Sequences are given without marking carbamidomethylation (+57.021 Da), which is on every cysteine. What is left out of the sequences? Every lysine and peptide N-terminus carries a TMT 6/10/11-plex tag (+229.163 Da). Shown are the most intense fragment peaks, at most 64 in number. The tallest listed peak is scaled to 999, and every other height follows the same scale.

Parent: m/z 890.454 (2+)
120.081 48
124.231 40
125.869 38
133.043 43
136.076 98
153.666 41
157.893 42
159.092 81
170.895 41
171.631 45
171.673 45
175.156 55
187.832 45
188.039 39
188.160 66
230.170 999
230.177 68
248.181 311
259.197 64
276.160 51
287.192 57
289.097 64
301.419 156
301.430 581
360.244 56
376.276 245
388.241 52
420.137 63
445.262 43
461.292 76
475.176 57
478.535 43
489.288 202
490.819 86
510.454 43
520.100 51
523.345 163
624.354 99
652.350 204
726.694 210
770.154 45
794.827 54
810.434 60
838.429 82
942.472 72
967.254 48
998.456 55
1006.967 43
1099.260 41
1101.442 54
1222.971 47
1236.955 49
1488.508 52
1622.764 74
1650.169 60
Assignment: GTTYWCQMFK (prob. 99%)
PTMs: only the fixed ones
Chemical formula: C76[13C]8H124N16[15N]2O20S2
Calculated monoisotopic mass: 1778.8890 Da
Explained intensity: 51%
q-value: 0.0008
Taxon: Mus musculus
Observed mass: 1778.893 Da
Residues whose order the peaks leave open: Q7-M8
What each peak is:
120.081 48 immonium F
124.231 40 none
125.869 38 none
133.043 43 immonium C(cam)
136.076 98 immonium Y
153.666 41 none
157.893 42 none
159.092 81 immonium W
170.895 41 none
171.631 45 none
171.673 45 none
175.156 55 none
187.832 45 none
188.039 39 none
188.160 66 none
230.170 999 intact tag
230.177 68 none
248.181 311 none
259.197 64 a1
276.160 51 none
287.192 57 b1
289.097 64 none
301.419 156 none
301.430 581 none
360.244 56 a2
376.276 245 y1
388.241 52 b2
420.137 63 internal CQM
445.262 43 none
461.292 76 a3
475.176 57 internal WCQ
478.535 43 none
489.288 202 b3
490.819 86 none
510.454 43 none
520.100 51 none
523.345 163 y2
624.354 99 a4
652.350 204 b4
726.694 210 none
770.154 45 none
794.827 54 none
810.434 60 a5
838.429 82 b5
942.472 72 y5
967.254 48 none
998.456 55 b6
1006.967 43 none
1099.260 41 none
1101.442 54 none
1222.971 47 none
1236.955 49 none
1488.508 52 none
1622.764 74 none
1650.169 60 none

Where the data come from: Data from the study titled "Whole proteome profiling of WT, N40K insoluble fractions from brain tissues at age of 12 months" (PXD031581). Biological source: Mus musculus. The proteins had been digested by trypsin. Instrument: Q Exactive HF; fragmentation: HCD.